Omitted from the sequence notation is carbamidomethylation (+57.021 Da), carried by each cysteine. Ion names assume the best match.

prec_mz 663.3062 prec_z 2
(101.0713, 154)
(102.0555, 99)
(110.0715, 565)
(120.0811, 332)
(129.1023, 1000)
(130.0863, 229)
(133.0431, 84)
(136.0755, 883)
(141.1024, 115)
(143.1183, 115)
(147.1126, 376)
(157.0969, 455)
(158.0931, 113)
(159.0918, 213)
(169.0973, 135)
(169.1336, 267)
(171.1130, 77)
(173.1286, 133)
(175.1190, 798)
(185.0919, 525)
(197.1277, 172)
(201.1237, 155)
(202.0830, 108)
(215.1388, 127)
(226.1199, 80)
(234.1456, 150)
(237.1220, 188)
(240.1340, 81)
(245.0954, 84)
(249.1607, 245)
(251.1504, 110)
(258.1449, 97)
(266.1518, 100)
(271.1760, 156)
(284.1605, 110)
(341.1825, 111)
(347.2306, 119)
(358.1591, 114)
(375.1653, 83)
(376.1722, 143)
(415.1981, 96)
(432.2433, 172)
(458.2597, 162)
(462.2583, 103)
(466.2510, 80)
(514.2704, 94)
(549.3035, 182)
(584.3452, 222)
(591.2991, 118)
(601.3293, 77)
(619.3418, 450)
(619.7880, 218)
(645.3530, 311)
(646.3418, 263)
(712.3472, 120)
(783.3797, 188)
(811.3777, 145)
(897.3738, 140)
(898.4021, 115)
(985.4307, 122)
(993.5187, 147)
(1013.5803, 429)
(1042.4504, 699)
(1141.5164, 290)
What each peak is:
147.1126 → y(1)
234.1456 → y(2)
347.2306 → y(3)
462.2583 → y(4)
591.2991 → y(5)
898.4021 → y(7)
985.4307 → y(8)
1042.4504 → y(9)
1141.5164 → y(10)
619.7880 → y(11)(2+)
185.0919 → b(2)
284.1605 → b(3)
341.1825 → b(4)
129.1023 → y(1)-H2O
130.0863 → y(1)-NH3
266.1518 → b(3)-H2O
157.0969 → a(2)
358.1591 → int. EDL
102.0555 → imm E
120.0811 → imm F
133.0431 → imm C(cam)
Proposed peptide: SPVGSCFEDLSK - confident
Mods: only the fixed ones
Formula: C56H88N14O21S
Calculated monoisotopic mass: 1324.5969 Da
Source protein: Ciliary microtubule associated protein 1B (Cimap1b, Q5M8M2)
Organism: Mus musculus
Measured neutral mass: 1324.598 Da
Order taken from the database: C6-F7

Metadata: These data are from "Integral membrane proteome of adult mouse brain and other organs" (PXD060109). The sample comes from Mus musculus. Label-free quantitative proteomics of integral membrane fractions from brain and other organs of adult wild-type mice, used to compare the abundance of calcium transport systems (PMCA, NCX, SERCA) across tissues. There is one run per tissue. The sample: genotype: wild type; material: lung; extract: integral membrane fraction (carbonate-extracted); time: adult. Peptides were produced with trypsin as the protease.